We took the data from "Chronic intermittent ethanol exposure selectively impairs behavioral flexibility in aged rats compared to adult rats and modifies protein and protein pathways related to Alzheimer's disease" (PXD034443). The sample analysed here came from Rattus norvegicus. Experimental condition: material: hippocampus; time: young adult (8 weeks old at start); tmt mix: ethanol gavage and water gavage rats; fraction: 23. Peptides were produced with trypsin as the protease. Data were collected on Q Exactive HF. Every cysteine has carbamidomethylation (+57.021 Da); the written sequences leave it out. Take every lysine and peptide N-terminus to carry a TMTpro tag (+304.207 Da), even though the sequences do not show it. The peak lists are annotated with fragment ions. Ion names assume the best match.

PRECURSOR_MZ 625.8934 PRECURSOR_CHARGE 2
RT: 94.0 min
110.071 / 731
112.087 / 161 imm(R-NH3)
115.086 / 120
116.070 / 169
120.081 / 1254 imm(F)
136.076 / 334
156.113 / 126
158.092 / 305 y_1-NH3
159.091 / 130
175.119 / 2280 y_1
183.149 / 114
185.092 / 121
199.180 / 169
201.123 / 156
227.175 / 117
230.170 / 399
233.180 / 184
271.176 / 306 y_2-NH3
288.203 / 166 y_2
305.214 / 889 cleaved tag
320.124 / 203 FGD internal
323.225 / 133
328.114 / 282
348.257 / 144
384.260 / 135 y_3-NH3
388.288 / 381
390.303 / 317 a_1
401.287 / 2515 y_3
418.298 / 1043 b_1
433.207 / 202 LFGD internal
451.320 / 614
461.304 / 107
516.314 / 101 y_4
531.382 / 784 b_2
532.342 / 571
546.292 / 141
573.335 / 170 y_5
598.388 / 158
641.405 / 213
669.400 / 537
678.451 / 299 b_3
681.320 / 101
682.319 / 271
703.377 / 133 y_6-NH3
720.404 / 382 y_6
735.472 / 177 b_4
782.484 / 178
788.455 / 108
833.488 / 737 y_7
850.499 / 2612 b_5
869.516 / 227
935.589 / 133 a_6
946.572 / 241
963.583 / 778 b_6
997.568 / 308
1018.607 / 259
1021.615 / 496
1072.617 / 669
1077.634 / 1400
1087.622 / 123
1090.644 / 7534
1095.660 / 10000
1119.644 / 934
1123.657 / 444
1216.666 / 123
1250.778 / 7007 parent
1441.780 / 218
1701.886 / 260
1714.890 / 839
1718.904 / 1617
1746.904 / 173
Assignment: LLFGDLLR [0.99]
Modified residues: only the fixed ones
Precursor error: +0.3 ppm
Cleavages seen: 7 of 7
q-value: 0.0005
Residues whose order the peaks leave open: none